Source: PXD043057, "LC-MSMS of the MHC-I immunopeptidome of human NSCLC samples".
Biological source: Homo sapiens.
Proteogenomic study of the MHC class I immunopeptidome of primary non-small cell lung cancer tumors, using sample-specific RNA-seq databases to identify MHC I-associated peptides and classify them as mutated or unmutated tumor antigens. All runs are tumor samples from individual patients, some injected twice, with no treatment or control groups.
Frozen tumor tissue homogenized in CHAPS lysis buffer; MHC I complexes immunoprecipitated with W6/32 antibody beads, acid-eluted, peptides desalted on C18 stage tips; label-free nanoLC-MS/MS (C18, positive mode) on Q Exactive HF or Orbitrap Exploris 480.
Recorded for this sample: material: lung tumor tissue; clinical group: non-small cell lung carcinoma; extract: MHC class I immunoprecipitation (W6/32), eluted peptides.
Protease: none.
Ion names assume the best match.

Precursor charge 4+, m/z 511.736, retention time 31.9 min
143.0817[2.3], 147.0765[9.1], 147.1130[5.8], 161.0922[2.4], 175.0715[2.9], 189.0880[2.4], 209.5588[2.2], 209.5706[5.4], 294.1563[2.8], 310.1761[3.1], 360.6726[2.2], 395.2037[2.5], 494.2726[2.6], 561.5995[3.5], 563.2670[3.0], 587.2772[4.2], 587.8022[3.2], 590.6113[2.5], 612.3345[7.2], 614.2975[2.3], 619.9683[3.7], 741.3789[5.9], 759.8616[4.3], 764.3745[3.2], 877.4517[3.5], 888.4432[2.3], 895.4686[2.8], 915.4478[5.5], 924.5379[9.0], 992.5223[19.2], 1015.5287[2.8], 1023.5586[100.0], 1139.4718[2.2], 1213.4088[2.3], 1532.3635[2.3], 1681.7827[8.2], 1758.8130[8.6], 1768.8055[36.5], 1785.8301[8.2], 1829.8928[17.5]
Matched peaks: 1768.8055 y(15); 147.0765 a(2); 1681.7827 y(14); 612.3345 y(5); 741.3789 y(6); 147.1130 y(1); 759.8616 y(13)++; 587.2772 y(10)-H2O++; 310.1761 y(2); 175.0715 b(2); 888.4432 y(7)
Best candidate: SSTSYNRGDSTFESKSYK
Confidence: confident, 99%
Share of listed intensity explained: 28%; Protein: Fibrinogen alpha chain (FGA, P02671); Protein's organism: Homo sapiens; Observed mass: 2042.915 Da